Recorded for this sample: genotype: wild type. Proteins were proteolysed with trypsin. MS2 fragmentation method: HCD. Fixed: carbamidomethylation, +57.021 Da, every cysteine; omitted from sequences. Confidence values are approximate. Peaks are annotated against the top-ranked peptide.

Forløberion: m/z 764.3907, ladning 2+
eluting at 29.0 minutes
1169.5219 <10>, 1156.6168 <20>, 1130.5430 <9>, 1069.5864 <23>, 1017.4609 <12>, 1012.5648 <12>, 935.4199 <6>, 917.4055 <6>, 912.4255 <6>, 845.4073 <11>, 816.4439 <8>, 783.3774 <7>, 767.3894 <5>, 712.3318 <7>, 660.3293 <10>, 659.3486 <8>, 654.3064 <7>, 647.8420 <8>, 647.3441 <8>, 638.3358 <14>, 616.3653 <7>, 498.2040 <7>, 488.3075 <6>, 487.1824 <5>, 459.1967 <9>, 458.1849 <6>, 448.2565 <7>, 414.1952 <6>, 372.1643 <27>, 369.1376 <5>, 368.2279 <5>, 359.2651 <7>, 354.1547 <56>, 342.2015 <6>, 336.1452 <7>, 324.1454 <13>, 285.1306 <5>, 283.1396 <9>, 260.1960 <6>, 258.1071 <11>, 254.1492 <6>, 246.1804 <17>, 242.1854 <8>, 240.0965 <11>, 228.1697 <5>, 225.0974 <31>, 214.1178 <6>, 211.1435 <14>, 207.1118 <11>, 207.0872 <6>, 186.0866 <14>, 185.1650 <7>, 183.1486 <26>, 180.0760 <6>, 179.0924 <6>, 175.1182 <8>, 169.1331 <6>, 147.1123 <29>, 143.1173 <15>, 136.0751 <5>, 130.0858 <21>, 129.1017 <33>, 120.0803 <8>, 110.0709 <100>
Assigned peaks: 147.1123 y1 | 246.1804 y2 | 359.2651 y3 | 488.3075 y4 | 616.3653 y5 | 816.4439 y7 | 1012.5648 y9 | 1069.5864 y10 | 1156.6168 y11 | 647.3441 y12 2+ | 372.1643 b3 | 459.1967 b4 | 783.3774 b8 | 912.4255 b9 | 1169.5219 b11 | 129.1017 y1-H2O | 130.0858 y1-NH3 | 228.1697 y2-H2O | 638.3358 y12-H2O 2+ | 354.1547 b3-H2O | 498.2040 b5-H2O | 207.1118 a2 | 207.0872 int. HS-H2O | 225.0974 int. HS | 240.0965 int. EQ-H2O | 254.1492 int. GPV | 258.1071 int. EQ | 342.2015 int. EIV | 458.1849 int. AEQE | 654.3064 int. PVAEQE | 110.0709 immonium H | 120.0803 immonium F | 647.8420 y12 2+ 13C
Candidate: SFHSGPVAEQEIVK
ID confidence: 99%
Modifications: none; Chemical formula: C68H106N18O22; Theoretical neutral mass: 1526.7729 Da; Precursor error: -4.0 ppm; Matched intensity: 67%; Bond coverage: 11 of 13; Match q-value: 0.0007; Observed mass: 1526.767 Da; Cleavage: one end was not made by the enzyme